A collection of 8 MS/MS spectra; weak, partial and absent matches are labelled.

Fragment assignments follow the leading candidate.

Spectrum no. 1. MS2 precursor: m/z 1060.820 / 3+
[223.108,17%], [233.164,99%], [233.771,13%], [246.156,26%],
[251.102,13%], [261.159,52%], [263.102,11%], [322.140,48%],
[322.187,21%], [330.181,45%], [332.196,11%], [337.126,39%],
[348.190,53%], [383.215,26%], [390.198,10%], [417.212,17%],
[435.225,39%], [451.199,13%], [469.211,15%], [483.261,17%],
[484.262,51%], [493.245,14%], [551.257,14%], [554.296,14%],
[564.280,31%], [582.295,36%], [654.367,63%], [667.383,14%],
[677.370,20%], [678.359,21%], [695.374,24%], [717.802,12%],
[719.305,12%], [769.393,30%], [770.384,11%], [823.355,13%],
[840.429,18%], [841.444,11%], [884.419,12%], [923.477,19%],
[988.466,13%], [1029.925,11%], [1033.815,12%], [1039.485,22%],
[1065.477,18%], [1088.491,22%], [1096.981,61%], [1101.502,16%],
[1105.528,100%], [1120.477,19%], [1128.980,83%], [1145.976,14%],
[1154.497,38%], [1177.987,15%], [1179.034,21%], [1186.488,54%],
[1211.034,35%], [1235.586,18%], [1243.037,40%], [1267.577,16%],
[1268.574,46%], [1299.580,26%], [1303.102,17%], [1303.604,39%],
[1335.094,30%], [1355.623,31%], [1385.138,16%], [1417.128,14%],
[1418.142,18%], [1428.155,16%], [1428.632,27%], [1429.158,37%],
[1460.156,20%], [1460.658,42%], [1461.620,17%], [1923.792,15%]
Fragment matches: 246.156 y2 +AR; 383.215 y3 +H; 484.262 y4 +T; 654.367 y6 +AV; 769.393 y7 +D; 840.429 y8 +A; 1101.502 y10 +NM[+15.9949]; 551.257 y10 2+; 717.802 y13 2+ +GM[+15.9949]E; 1029.925 y19 2+; 1128.980 y21 2+ +PT; 1186.488 y22 2+ +D; 1243.037 y23 2+ +I; 1299.580 y24 2+ +L; 1335.094 y25 2+ +A; 1460.156 y27 2+ +SY; 261.159 b2 +FL; 348.190 b3 +S; 582.295 b5 +YA; 695.374 b6 +L; 923.477 b8 +ID; 1096.981 b20 2+; 1120.477 y21-NH3 2+; 1154.497 y22-CH4SO 2+; 1177.987 y22-NH3 2+; 1211.034 y23-CH4SO 2+; 1267.577 y24-CH4SO 2+; 1303.102 y25-CH4SO 2+; 1428.155 y27-CH4SO 2+; 330.181 b3-H2O; 493.245 b4-H2O; 564.280 b5-H2O; 677.370 b6-H2O; 233.164 a2; 554.296 a5; 667.383 a6; 223.108 internal SY-CO; 251.102 internal SY; 322.140 internal SYA; 435.225 internal LSYA; 770.384 y7 isotope; 841.444 y8 isotope; 1303.604 y25-CH4SO 2+ isotope; 1460.658 y27 2+ isotope
Candidates, best first: {"FLSYALIDPTHEGTAEGM[+15.9949]ENM[+15.9949]ADAVTHAR isolated at M+1": "99%"}
Share of listed intensity explained: 67%
Observed mass: 3179.438 Da (M+1 peak)

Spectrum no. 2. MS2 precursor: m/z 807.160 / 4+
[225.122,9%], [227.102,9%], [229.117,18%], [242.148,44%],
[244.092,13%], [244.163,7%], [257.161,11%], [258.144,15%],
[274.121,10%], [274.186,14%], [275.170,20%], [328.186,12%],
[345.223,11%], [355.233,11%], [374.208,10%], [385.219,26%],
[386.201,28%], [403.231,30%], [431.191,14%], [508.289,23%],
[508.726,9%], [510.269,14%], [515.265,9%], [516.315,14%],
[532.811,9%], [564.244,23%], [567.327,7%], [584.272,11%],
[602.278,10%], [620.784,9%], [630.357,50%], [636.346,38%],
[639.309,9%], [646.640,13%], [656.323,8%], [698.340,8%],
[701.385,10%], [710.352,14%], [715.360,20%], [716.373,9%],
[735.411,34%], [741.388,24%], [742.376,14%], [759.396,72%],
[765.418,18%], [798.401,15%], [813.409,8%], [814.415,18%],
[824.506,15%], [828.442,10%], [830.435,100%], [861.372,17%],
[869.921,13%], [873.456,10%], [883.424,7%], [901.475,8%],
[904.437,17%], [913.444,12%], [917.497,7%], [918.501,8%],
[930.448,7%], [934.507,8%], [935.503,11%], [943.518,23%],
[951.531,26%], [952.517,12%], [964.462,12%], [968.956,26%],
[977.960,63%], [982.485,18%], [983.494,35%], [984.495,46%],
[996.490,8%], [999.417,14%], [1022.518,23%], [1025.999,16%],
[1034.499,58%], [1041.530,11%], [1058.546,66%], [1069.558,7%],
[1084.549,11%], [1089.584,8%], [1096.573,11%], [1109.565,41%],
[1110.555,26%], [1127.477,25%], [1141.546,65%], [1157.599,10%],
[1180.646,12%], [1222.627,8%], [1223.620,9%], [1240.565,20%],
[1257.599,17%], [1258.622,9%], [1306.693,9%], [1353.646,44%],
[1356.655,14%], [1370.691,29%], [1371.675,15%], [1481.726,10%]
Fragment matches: 275.170 y2 +QK; 403.231 y3 +Q; 516.315 y4 +I; 630.357 y5 +N; 759.396 y6 +E; 830.435 y7 +A; 943.518 y8 +L; 1058.546 y9 +D; 1157.599 y10 +V; 510.269 b5; 639.309 b6 +E; 710.352 b7 +A; 999.417 b9 +C[+57.0215]E; 1127.477 b10 +Q; 564.244 b10 2+; 1240.565 b11 +L; 620.784 b11 2+; 1353.646 b12 +L; 1481.726 b13 +K; 869.921 b15 2+ +EQ; 913.444 b16 2+ +S; 977.960 b17 2+ +E; 1034.499 b18 2+ +L; 1141.546 b20 2+ +VD; 257.161 y2-H2O; 258.144 y2-NH3; 385.219 y3-H2O; 386.201 y3-NH3; 742.376 y6-NH3; 813.409 y7-NH3; 1041.530 y9-NH3; 904.437 b16-H2O 2+; 968.956 b17-H2O 2+; 1025.999 b18-NH3 2+; 229.117 internal DL; 242.148 internal QL; 244.092 internal EN; 328.186 internal LVD; 355.233 internal QLL; 814.415 y7-NH3 isotope
Candidates, best first: {"TGTLHEAC[+57.0215]EQLLKEQSELVDLAENIQQK isolated at M+1": "99%"}
Share of listed intensity explained: 55%
Observed mass: 3224.611 Da (M+1 peak)

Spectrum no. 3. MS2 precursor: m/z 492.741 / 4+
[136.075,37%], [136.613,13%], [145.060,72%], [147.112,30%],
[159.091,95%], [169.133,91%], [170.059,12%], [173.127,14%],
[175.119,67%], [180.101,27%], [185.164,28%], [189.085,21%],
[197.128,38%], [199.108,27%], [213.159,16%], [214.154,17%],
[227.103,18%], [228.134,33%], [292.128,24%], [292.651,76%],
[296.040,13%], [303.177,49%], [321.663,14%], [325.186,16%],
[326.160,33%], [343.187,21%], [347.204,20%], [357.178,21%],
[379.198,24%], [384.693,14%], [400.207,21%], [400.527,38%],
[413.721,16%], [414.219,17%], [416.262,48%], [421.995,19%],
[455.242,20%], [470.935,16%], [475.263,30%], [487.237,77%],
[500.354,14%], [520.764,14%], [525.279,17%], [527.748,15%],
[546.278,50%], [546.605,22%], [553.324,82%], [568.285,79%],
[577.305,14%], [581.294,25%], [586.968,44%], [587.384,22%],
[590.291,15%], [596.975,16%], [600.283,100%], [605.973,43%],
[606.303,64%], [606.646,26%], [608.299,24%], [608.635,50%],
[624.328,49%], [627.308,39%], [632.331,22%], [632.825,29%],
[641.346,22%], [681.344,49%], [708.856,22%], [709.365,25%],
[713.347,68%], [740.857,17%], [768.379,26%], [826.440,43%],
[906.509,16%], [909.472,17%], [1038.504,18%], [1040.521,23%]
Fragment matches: 175.119 y1 +R; 303.177 y2 +Q; 416.262 y3 +L; 553.324 y4 +H; 713.347 y5 +C[+57.0215]; 357.178 y5 2+; 826.440 y6 +L; 413.721 y6 2+; 600.283 y9 2+ +PEM[+15.9949]; 400.527 y9 3+; 740.857 y12 2+ +PPS; 546.278 y13 3+ +R; 608.299 y14 3+ +W; 627.308 y15 3+ +G; 145.060 b2 +SG; 487.237 b4 +WR; 292.651 b5 2+ +P; 681.344 b6 +P; 768.379 b7 +S; 384.693 b7 2+; 909.472 y7-CH4SO; 1038.504 y8-CH4SO; 568.285 y9-CH4SO 2+; 708.856 y12-CH4SO 2+; 199.108 internal PE-CO; 227.103 internal PE; 343.187 internal WR; 379.198 internal PPSP; 400.207 internal GWR; 159.091 imm W; 414.219 y6 2+ isotope; 546.605 y13 3+ isotope; 608.635 y14 3+ isotope; 709.365 y12-CH4SO 2+ isotope
Candidates, best first: {"SGWRPPSPEM[+15.9949]LC[+57.0215]HLQR isolated at M+1": "99%"}
Share of listed intensity explained: 57%
Observed mass: 1966.935 Da (M+1 peak)

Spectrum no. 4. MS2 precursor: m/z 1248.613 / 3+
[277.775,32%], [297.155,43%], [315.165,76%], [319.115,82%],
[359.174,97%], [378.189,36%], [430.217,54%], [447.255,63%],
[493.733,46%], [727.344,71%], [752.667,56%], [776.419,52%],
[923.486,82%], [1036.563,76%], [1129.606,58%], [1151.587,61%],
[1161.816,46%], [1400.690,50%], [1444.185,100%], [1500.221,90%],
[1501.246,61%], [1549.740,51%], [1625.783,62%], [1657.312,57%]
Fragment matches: no ion series assigned
Candidates, best first: unidentified
Observed mass: 3742.817 Da

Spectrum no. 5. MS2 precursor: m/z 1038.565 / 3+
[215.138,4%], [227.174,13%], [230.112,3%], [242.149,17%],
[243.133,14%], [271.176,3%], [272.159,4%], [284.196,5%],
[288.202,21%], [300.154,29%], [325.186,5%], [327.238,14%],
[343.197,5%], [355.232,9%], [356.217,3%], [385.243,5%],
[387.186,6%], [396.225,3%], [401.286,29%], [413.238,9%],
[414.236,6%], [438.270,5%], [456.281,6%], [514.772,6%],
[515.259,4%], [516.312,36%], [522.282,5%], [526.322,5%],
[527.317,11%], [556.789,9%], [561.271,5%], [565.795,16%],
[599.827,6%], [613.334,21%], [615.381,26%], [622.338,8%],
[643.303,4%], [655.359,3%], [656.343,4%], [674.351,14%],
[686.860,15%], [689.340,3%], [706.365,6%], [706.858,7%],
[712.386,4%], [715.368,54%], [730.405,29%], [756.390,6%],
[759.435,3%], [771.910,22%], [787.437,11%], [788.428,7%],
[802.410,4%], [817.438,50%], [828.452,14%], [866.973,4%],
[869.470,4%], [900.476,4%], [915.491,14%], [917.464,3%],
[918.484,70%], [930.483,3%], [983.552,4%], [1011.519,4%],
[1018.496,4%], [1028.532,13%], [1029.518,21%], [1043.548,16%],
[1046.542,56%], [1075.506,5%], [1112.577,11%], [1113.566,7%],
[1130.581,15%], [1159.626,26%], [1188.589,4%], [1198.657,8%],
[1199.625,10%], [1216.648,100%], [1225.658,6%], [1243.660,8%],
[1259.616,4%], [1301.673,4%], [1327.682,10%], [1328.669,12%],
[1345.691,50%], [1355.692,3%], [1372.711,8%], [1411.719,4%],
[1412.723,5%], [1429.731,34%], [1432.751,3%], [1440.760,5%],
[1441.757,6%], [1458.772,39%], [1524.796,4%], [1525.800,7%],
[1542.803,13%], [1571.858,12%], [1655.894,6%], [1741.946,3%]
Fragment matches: 288.202 y2 +IR; 401.286 y3 +I; 516.312 y4 +D; 615.381 y5 +V; 730.405 y6 +D; 817.438 y7 +S; 918.484 y8 +T; 1046.542 y9 +Q; 1159.626 y10 +L; 1216.648 y11 +G; 1345.691 y12 +E; 1458.772 y13 +L; 1571.858 y14 +L; 1741.946 y16 +GL; 242.149 b3 +IAG; 355.232 b4 +I; 456.281 b5 +T; 527.317 b6 +A; 674.351 b7 +M[+15.9949]; 787.437 b8 +L; 915.491 b9 +Q; 1043.548 b10 +Q; 1130.581 b11 +S; 1243.660 b12 +L; 1372.711 b13 +E; 1429.731 b14 +G; 1542.803 b15 +L; 1655.894 b16 +L; 271.176 y2-NH3; 900.476 y8-H2O; 1028.532 y9-H2O; 1029.518 y9-NH3; 514.772 y9-H2O 2+; 515.259 y9-NH3 2+; 1199.625 y11-NH3; 599.827 y11-H2O 2+; 1327.682 y12-H2O; 1328.669 y12-NH3; 1440.760 y13-H2O; 1441.757 y13-NH3; 438.270 b5-H2O; 656.343 b7-H2O; 1112.577 b11-H2O; 1225.658 b12-H2O; 1355.692 b13-NH3; 1411.719 b14-H2O; 1524.796 b15-H2O; 327.238 a4; 759.435 a8; 215.138 internal IT; 227.174 internal LL; 230.112 internal QT; 243.133 internal LE; 272.159 internal GIT; 284.196 internal GLL; 300.154 internal LEG; 325.186 internal LQT-H2O; 343.197 internal LQT; 356.217 internal LLE; 387.186 internal SLEG; 413.238 internal LEGL; 788.428 b8 isotope; 1113.566 b11-H2O isotope; 1412.723 b14-H2O isotope; 1525.800 b15-H2O isotope
Candidates, best first: {"IAGITAM[+15.9949]LQQSLEGLLLEGLQTSDVDIIR": "99%"}
Share of listed intensity explained: 78%
Observed mass: 3112.673 Da

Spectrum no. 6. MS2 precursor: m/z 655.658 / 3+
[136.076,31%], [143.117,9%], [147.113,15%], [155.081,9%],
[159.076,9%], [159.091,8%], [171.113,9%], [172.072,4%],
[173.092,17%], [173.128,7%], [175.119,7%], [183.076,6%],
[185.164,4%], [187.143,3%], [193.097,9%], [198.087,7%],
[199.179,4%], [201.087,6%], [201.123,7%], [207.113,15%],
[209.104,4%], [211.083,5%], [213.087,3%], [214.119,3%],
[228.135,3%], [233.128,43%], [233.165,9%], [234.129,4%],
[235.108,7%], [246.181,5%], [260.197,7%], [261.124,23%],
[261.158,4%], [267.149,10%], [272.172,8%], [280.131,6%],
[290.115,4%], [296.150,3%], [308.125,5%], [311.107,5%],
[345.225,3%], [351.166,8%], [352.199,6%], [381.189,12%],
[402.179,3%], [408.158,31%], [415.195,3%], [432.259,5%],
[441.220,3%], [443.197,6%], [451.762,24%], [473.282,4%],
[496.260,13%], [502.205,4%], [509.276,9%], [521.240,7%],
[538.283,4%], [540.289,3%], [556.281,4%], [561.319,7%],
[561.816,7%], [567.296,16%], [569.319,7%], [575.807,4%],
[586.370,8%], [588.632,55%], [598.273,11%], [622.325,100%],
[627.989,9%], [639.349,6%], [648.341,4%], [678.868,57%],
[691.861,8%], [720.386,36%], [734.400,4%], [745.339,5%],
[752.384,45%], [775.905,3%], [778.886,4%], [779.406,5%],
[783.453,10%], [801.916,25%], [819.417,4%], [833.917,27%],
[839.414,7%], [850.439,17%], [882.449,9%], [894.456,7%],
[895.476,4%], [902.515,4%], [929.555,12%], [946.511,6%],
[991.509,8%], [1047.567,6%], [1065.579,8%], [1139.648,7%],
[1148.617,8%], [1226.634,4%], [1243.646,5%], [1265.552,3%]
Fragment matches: 175.119 y1 +R; 272.172 y2 +P; 902.515 y7; 451.762 y7 2+; 509.276 y8 2+ +D; 1243.646 y10 +PE; 622.325 y10 2+; 678.868 y11 2+ +L; 752.384 y12 2+ +M[+15.9949]; 833.917 y13 2+ +Y; 556.281 y13 3+; 882.449 y14 2+ +P; 588.632 y14 3+; 201.087 b2 +EA; 540.289 y4-NH3; 639.349 y5-NH3; 720.386 y12-CH4SO 2+; 801.916 y13-CH4SO 2+; 850.439 y14-CH4SO 2+; 183.076 b2-H2O; 280.131 b3-H2O; 443.197 b4-H2O; 173.092 a2; 408.158 internal PYM[+15.9949]; 521.240 internal PYM[+15.9949]L; 136.076 imm Y
Candidates, best first: {"EAPYM[+15.9949]LPEDVFVERPR isolated at M+1": "99%"}
Share of listed intensity explained: 51%
Observed mass: 1963.952 Da (M+1 peak)

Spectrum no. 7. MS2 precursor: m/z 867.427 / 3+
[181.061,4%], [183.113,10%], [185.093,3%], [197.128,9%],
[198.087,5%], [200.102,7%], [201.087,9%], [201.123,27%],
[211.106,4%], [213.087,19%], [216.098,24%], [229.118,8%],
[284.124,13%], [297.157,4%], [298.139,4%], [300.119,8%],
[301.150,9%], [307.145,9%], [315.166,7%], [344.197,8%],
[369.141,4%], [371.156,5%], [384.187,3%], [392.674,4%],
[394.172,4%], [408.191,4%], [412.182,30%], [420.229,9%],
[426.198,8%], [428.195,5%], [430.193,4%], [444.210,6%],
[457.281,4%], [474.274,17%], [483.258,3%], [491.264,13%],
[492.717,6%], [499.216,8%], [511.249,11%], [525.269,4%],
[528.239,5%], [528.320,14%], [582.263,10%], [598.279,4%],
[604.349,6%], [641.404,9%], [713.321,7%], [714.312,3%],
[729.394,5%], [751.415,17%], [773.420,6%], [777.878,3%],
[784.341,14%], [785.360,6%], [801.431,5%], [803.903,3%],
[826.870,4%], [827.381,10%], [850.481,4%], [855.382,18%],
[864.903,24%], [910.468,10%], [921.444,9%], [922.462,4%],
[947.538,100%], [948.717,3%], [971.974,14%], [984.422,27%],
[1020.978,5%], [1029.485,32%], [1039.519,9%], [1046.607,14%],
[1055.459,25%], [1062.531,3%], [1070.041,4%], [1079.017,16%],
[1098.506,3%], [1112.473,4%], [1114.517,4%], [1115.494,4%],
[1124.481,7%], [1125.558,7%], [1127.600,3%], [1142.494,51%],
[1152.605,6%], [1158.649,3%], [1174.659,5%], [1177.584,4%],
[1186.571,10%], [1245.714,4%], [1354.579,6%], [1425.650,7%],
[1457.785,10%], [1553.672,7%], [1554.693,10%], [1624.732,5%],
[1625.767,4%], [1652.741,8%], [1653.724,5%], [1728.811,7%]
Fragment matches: 307.145 y2 +C[+57.0215]K; 420.229 y3 +L; 491.264 y4 +A; 604.349 y5 +L; 751.415 y6 +F; 850.481 y7 +V; 947.538 y8 +P; 474.274 y8 2+; 1046.607 y9 +V; 1174.659 y10 +Q; 1245.714 y11 +A; 1457.785 y13 +PD; 729.394 y13 2+; 582.263 b4; 784.341 b6 +MA; 392.674 b6 2+; 855.382 b7 +A; 428.195 b7 2+; 984.422 b8 +E; 492.717 b8 2+; 1055.459 b9 +A; 528.239 b9 2+; 1142.494 b10 +S; 1354.579 b12 +PD; 1553.672 b14 +AQ; 1652.741 b15 +V; 826.870 b15 2+; 1124.481 b10-H2O; 827.381 a7; 1624.732 a15; 185.093 internal SP; 197.128 internal VP; 200.102 internal AQ; 201.087 internal AE; 213.087 internal PD; 284.124 internal PDA; 300.119 internal SPD; 344.197 internal PVF; 371.156 internal ASPD; 412.182 internal PDAQ; 457.281 internal PVFL; 511.249 internal PDAQV; 528.320 internal PVFLA; 641.404 internal PVFLAL; 1554.693 b14 isotope; 1653.724 b15 isotope
Candidates, best first: {"RFYDMAAEASPDAQVPVFLALC[+57.0215]K isolated at M+1": "99%"}
Share of listed intensity explained: 60%
Observed mass: 2599.259 Da (M+1 peak)

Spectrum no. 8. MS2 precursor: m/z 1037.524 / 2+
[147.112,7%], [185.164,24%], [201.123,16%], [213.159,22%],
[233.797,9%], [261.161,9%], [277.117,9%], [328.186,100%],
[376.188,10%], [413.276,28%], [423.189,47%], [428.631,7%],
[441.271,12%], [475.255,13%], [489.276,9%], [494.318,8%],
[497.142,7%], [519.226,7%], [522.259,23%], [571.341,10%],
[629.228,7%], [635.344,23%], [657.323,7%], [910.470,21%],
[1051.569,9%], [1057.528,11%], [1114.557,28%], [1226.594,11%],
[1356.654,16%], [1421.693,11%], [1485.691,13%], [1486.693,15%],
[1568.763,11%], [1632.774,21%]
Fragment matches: 147.112 y1 +K; 423.189 y3 +M[+15.9949]E; 522.259 y4 +V; 635.344 y5 +L; 910.470 y7 +FQ; 1057.528 y8 +F; 1114.557 y9 +G; 1356.654 y11 +NQ; 1485.691 y12 +E; 1632.774 y13 +F; 213.159 b2 +VL; 328.186 b3 +D; 441.271 b4 +I; 571.341 y5-CH4SO; 1568.763 y13-CH4SO; 1421.693 b12-NH3; 185.164 a2; 413.276 a4; 261.161 internal IF; 277.117 internal FE; 376.188 internal DIF; 489.276 internal LDIF; 519.226 internal FENQ; 1486.693 y12 isotope
Candidates, best first: {"VLDIFENQGFFQLVM[+15.9949]EK isolated at M+1": "99%"}
Share of listed intensity explained: 84%
Observed mass: 2073.033 Da (M+1 peak)

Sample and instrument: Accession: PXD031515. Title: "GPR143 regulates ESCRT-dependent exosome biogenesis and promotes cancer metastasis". Taxon: Homo sapiens. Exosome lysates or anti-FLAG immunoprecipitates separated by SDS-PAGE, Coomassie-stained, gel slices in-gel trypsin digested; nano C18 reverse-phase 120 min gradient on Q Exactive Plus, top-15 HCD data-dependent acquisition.